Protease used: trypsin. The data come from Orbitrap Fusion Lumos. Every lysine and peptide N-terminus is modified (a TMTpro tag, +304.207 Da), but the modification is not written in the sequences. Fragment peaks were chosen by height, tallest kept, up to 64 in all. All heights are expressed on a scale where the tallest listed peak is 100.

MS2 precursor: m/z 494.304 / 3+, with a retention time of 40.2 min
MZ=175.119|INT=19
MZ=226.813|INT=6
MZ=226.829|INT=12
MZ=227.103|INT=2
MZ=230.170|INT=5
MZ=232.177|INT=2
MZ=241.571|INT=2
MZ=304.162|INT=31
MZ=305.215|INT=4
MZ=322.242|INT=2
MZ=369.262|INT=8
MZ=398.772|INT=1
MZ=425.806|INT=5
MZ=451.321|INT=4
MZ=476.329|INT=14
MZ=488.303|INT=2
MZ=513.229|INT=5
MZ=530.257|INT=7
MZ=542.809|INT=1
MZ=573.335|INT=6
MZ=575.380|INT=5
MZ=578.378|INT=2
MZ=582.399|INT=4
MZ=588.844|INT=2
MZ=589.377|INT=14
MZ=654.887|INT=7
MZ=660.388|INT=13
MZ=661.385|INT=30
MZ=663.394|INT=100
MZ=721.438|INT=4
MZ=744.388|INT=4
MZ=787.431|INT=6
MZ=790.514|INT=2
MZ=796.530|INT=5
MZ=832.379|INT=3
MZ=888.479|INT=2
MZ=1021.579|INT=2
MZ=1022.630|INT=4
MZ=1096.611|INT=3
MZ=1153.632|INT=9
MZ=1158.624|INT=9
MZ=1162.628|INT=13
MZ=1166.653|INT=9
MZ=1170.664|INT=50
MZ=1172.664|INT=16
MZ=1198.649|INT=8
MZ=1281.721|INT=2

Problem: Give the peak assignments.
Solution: y1 = 175.119, y2 = 304.162, y4 = 530.257, y6 = 744.388, b1²⁺ = 369.262, b2²⁺ = 425.806, b3²⁺ = 476.329, b5²⁺ = 589.377, y4-NH3 = 513.229, prec-H2O³⁺ = 488.303, cleaved tag = 305.215

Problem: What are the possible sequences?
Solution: {"KLTPEER": "98%"}

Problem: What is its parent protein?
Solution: Uncharacterized protein (AZI86_18740, A0A150WD98), residues 101 to 107.

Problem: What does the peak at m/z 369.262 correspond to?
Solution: m/z 369.262 corresponds to b1²⁺, i.e. the first residue (K), charge 2+.

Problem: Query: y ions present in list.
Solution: y1, y2, y4 and y6.